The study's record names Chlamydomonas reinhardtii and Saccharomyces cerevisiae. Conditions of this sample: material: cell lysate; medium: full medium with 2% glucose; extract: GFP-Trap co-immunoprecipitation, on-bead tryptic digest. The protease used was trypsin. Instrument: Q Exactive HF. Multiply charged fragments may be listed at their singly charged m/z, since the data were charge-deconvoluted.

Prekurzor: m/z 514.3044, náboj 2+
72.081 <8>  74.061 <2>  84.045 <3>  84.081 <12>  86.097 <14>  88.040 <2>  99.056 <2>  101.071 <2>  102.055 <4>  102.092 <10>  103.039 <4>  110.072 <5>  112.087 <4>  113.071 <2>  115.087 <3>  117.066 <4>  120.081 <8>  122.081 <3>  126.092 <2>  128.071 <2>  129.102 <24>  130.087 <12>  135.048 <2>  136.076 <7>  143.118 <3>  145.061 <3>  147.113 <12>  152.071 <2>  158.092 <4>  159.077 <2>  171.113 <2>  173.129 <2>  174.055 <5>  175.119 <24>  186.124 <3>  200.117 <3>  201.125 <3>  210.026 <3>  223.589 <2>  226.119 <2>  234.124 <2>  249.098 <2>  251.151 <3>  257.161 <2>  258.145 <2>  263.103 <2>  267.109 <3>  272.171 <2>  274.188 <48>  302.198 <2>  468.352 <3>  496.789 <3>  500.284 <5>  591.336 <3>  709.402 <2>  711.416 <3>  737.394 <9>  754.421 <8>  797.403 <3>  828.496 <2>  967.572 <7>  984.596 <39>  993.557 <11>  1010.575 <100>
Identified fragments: y1 at 175.119, y2 at 274.188, y4 at 500.284, y7 at 828.496, b1 at 200.117, b6 at 754.421, y1-NH3 at 158.092, y2-NH3 at 257.161, b6-NH3 at 737.394, immonium V at 72.081, immonium E-H2O at 84.045, immonium K-NH3 at 84.081, immonium L/I at 86.097, immonium E at 102.055, immonium R-NH3 at 112.087
Candidate sequences:
1) [+43.0058]-RSLKPEVR - moderate
Measured neutral mass: 1026.594 Da